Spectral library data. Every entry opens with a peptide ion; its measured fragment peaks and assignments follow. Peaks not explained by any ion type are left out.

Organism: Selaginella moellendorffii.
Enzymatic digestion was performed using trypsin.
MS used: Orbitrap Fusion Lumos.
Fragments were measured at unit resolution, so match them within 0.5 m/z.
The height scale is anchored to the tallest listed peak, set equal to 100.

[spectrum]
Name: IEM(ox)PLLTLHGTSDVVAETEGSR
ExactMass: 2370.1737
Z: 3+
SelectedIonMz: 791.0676
# ProductMz  relative abundance  Ion
390.28  3  b3
549.44  4  y5
678.54  7  y6
710.84  21  y20³⁺
713.03  3  b13²⁺
749.52  16  y7
750.50  6  y7 isotope
753.76  9  b14-H2O²⁺ or y21³⁺
762.73  12  b14²⁺
830.26  11  y16²⁺
848.53  14  y8
849.62  4  y8 isotope
982.83  9  y19-H2O²⁺
991.97  100  y19²⁺
1065.48  41  y20²⁺
How sure: confident